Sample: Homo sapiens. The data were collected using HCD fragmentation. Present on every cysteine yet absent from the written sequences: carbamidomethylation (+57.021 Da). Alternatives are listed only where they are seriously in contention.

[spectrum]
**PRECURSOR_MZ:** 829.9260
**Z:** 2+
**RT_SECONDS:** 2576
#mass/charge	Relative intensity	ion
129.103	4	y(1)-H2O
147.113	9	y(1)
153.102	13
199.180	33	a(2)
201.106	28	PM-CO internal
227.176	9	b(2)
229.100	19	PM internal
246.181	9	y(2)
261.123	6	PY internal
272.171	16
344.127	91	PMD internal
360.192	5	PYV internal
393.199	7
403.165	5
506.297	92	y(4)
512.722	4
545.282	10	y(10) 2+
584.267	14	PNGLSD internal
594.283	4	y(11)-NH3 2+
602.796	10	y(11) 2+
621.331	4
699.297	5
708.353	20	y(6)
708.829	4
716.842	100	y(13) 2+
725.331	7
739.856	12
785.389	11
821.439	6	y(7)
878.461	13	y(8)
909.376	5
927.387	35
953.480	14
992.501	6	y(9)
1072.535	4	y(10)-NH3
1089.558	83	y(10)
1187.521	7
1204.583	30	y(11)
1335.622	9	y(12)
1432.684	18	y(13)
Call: LIPMDPNGLSDPYVK
Match probability: 99%
Calculated monoisotopic mass: 1657.8385 Da
Bond coverage: 11 of 14
Precursor neutral mass: 1657.837 Da
Stretches of unproven order: S10-D11, P12-Y13